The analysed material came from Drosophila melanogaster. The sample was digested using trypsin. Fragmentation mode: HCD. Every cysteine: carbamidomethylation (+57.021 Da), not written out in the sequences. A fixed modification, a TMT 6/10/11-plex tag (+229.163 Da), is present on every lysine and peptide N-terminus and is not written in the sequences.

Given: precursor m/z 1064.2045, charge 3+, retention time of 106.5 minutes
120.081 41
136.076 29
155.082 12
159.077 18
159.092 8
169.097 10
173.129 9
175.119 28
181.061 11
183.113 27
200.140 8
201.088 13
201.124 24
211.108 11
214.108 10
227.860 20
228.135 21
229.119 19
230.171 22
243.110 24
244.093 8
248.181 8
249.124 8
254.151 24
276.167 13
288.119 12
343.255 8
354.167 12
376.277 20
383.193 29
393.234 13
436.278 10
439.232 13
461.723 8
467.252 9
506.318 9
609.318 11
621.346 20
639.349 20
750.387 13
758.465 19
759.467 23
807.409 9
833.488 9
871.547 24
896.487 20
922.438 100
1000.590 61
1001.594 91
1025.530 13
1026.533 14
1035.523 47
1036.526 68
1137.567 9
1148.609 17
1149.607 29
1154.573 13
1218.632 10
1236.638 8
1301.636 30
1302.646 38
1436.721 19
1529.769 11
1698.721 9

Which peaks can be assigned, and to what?
175.119 y1 | 276.167 y2 | 439.232 y3 | 639.349 y5 | 896.487 y8 | 1025.530 y9 | 1154.573 y10 | 1301.636 y11 | 393.234 b1 | 506.318 b2 | 621.346 b3 | 750.387 b4 | 807.409 b5 | 922.438 b6 | 1035.523 b7 | 1148.609 b8 | 288.119 int. SAE | 120.081 Imm-F | 136.076 Imm-Y | 230.171 tag ion | 1026.533 y9 iso1 | 1302.646 y11 iso1

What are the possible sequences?
YLDEGDLISAEVQNIFEEGSLSLYTR (confident, 99%)

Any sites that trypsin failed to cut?
Missed cleavages: none.

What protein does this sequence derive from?
Exosome complex component RRP4 (Rrp4-RA, M9THE4), residues 158 to 183 (other genes whose proteins hold it: 1).

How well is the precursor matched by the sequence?
The error is -0.1 ppm, given a calculated m/z of 1064.2046.